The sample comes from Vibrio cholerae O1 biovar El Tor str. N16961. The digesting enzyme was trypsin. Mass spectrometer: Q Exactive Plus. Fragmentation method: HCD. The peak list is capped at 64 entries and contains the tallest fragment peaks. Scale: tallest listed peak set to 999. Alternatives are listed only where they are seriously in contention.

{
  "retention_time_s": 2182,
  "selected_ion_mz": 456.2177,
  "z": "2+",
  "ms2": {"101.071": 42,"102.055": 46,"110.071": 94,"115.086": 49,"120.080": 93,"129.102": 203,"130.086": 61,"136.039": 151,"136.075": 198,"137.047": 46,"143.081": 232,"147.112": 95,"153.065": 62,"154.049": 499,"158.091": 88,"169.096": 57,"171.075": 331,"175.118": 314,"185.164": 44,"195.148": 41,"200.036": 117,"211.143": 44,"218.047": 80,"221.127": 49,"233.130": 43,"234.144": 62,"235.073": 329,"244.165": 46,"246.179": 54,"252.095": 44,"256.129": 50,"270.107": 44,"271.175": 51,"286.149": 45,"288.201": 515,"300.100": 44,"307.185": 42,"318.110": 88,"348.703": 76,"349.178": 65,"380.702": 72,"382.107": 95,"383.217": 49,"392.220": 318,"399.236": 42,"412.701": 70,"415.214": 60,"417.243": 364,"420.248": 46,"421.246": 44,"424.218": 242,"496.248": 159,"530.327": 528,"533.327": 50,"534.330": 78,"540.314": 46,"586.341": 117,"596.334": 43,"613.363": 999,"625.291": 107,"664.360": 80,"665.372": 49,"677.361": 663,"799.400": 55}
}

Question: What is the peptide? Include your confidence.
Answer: SM[Oxidation]M[Oxidation]IEIR - very high

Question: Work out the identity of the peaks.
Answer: 102.055 = imm(E) | 158.091 = y1-NH3 | 171.075 = b2-CH4SO | 175.118 = y1 | 235.073 = b2 | 271.175 = y2-NH3 | 288.201 = y2 | 318.110 = b3-CH4SO | 380.702 = y6-CH4SO++ | 382.107 = b3 | 399.236 = y3-H2O | 412.701 = y6++ | 417.243 = y3 | 424.218 = prec-CH4SO++ | 530.327 = y4 | 613.363 = y5-CH4SO | 677.361 = y5